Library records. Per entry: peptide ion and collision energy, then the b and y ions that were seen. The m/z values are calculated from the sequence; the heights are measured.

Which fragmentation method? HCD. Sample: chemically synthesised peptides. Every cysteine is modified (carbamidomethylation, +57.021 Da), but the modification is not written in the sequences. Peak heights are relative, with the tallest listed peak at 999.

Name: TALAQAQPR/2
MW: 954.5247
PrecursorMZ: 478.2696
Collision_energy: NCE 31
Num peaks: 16
173.092 706 b(2)
175.119 41 y(1)
272.172 264 y(2)
286.176 315 b(3)
335.685 50 y(6)++
357.213 81 b(4)
392.227 93 y(7)++
400.230 116 y(3)
427.746 10 y(8)++
471.267 436 y(4)
485.272 15 b(5)
556.309 14 b(6)
599.326 670 y(5)
670.363 999 y(6)
783.447 459 y(7)
854.484 30 y(8)

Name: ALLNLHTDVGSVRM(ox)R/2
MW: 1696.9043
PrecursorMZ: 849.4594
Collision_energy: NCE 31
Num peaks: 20
175.119 257 y(1)
185.128 177 b(2)
298.213 120 b(3)
412.255 257 b(4)
525.340 93 b(5)
587.293 135 y(10)++
643.835 32 y(11)++
662.398 246 b(6)
664.356 60 y(5)
700.857 86 y(12)++
721.377 51 y(6)
763.446 107 b(7)
820.446 727 y(7)
878.473 999 b(8)
935.473 65 y(8)
977.541 81 b(9)
1036.520 102 y(9)
1121.595 40 b(11)
1173.579 40 y(10)
1376.765 59 b(13)

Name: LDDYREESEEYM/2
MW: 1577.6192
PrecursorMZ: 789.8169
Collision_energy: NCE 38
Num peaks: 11
150.058 976 y(1)
229.118 208 b(2)
313.122 765 y(2)
344.145 217 b(3)
663.310 216 b(5)
792.352 135 b(6)
921.395 356 b(7)
1008.427 254 b(8)
1137.469 813 b(9)
1235.489 98 y(9)
1266.512 999 b(10)

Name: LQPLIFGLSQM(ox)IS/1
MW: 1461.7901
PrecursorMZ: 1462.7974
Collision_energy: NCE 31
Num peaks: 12
242.150 999 b(2)
339.203 387 b(3)
366.169 528 y(3)
452.287 590 b(4)
565.371 722 b(5)
581.260 530 y(5)
712.439 280 b(6)
769.461 770 b(7)
882.545 659 b(8)
898.434 755 y(8)
969.577 353 b(9)
1221.655 974 y(11)

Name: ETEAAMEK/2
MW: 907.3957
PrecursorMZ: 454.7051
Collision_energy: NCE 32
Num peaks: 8
147.113 914 y(1)
239.620 138 y(4)++
276.155 628 y(2)
407.196 758 y(3)
478.233 999 y(4)
549.270 970 y(5)
678.313 458 y(6)
779.360 153 y(7)

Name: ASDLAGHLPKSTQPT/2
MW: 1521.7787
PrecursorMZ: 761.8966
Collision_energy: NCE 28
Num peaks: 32
120.066 24 y(1)
159.076 20 b(2)
217.118 999 y(2)
274.103 169 b(3)
345.177 24 y(3)
387.187 80 b(4)
458.225 46 b(5)
495.772 13 b(10)++
504.777 26 y(9)++
515.246 18 b(6)
533.288 23 y(10)++
568.807 27 y(11)++
589.812 22 b(12)++
625.349 52 y(12)++
652.305 227 b(7)
653.841 148 b(13)++
661.352 17 y(6)
682.862 17 y(13)++
702.367 46 b(14)++
726.378 21 y(14)++
758.404 285 y(7)
765.389 438 b(8)
862.442 31 b(9)
871.488 107 y(8)
990.537 33 b(10)
1008.547 43 y(9)
1065.569 109 y(10)
1077.569 13 b(11)
1136.606 50 y(11)
1178.616 40 b(12)
1306.675 340 b(13)
1364.717 13 y(13)

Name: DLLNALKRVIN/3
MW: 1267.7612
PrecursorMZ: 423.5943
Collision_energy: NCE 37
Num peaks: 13
133.061 599 y(1)
229.118 450 b(2)
246.145 177 y(2)
371.750 216 y(6)++
407.269 501 y(7)++
464.290 812 y(8)++
501.314 331 y(4)
512.319 198 b(9)++
520.832 362 y(9)++
629.409 999 y(5)
742.493 813 y(6)
813.531 847 y(7)
927.573 346 y(8)

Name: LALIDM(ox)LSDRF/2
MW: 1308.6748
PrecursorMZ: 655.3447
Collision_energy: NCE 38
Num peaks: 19
166.086 12 y(1)
185.128 999 b(2)
298.213 351 b(3)
322.187 272 y(2)
392.687 9 y(6)++
411.297 6 b(4)
437.214 45 y(3)
450.200 5 y(7)++
506.742 7 y(8)++
524.246 165 y(4)
526.324 4 b(5)
563.284 3 y(9)++
637.330 127 y(5)
673.359 2 b(6)
784.366 95 y(6)
899.393 218 y(7)
1012.477 91 y(8)
1125.561 34 y(9)
1196.598 19 y(10)

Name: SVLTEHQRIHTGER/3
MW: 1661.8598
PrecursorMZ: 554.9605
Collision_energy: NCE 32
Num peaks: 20
175.119 59 y(1)
187.108 187 b(2)
300.148 9 y(5)++
300.192 26 b(3)
361.183 8 y(3)
401.239 9 b(4)
434.741 22 y(7)++
462.231 32 y(4)
476.254 17 b(8)++
498.770 70 y(8)++
530.282 6 b(5)
567.300 218 y(9)++
599.290 28 y(5)
631.821 203 y(10)++
667.341 7 b(6)
682.345 630 y(11)++
712.374 26 y(6)
738.887 999 y(12)++
744.881 8 b(13)++
788.421 16 y(13)++

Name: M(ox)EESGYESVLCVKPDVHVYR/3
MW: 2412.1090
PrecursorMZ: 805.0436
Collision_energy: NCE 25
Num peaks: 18
175.119 41 y(1)
277.085 492 b(2)
406.128 366 b(3)
443.233 33 y(7)++
493.160 106 b(4)
507.280 74 y(8)++
636.830 98 y(10)++
673.378 38 y(5)
693.372 122 y(11)++
786.422 263 y(13)++
850.943 269 y(14)++
885.458 279 y(7)
932.475 230 y(15)++
960.985 498 y(16)++
1004.501 999 y(17)++
1013.553 100 y(8)
1069.023 708 y(18)++
1133.544 140 y(19)++

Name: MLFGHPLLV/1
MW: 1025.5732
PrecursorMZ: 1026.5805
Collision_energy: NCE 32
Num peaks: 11
231.170 98 y(2)
245.132 48 b(2)
441.307 315 y(4)
449.222 41 b(4)
578.366 84 y(5)
586.281 999 b(5)
635.388 48 y(6)
683.333 127 b(6)
782.456 77 y(7)
796.417 324 b(7)
909.502 293 b(8)

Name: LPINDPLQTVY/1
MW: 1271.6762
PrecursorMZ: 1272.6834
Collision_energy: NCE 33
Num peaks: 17
182.081 29 y(1)
211.144 494 b(2)
281.150 19 y(2)
324.228 106 b(3)
382.197 8 y(3)
438.271 174 b(4)
510.256 60 y(4)
553.298 999 b(5)
623.340 9 y(5)
650.351 269 b(6)
720.393 184 y(6)
763.435 243 b(7)
835.420 18 y(7)
891.493 176 b(8)
992.541 66 b(9)
1091.609 38 b(10)
1159.599 28 y(10)